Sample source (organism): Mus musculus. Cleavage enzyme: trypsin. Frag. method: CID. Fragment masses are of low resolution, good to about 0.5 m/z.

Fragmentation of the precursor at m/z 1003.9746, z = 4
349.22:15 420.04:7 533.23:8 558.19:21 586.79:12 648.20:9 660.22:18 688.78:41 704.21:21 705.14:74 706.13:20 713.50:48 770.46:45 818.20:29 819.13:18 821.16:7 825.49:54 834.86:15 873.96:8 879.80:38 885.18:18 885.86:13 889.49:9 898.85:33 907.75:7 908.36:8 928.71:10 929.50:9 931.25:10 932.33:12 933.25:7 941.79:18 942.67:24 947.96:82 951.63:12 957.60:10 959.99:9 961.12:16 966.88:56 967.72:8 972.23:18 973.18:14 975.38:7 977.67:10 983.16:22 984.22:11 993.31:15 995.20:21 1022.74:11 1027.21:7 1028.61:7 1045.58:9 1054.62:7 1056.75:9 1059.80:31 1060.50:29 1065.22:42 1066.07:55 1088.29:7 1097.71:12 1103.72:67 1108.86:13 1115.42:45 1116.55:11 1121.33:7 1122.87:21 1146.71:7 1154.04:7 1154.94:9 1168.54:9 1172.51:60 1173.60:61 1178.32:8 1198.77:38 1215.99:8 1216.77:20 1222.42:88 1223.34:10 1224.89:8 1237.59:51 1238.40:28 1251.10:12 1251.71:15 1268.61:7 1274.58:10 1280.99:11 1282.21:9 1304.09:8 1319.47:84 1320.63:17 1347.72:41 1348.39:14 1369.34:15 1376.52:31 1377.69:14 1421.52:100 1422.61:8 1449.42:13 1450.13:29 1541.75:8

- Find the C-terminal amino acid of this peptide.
  R = arginine.

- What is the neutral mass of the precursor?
  It is 4011.869 Da, since (m/z − 1.00728) × 4 gives that value.

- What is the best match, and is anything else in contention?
  1. [TMT6plex]-GSWEQDLGHSVSQESSWSQEYGFGPSLLGDLASSR - 99%

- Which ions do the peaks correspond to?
  1421.52,b23++
1222.42,b9-NH3
1319.47,y13
705.14,y7
1172.51,y12
1066.07,y30+++
1237.59,b20++
713.50,b11++
1115.42,y11
770.46,y15++
1065.22,b17++
688.78,y14++
1347.72,b22++
898.85,y17++
1376.52,y14
818.20,y8
1122.87,y21++
558.19,y11++
706.13,y7 M+1
819.13,y8 M+1
885.18,b14++
660.22,y13++
972.23,b16++
1320.63,y13 M+1
834.86,y16++
1377.69,y14 M+1
1108.86,b18++ or y31+++
1449.42,b24++
1251.10,y23++
586.79,y12++
932.33,b6
1116.55,y11 M+1
931.25,y9
1223.34,b9-NH3 M+1
928.71,b15++
648.20,y6
1541.75,b26++
533.23,y5
420.04,y4

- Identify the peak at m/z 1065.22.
  What appears at m/z 1065.22 is b17++, namely the first 17 residues (GSWEQDLGHSVSQESSW), charge 2+.

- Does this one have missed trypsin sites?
  Zero.

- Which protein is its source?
  SURP and G-patch domain-containing protein 2 (Sugp2, Q8CH09), residues 139 to 173.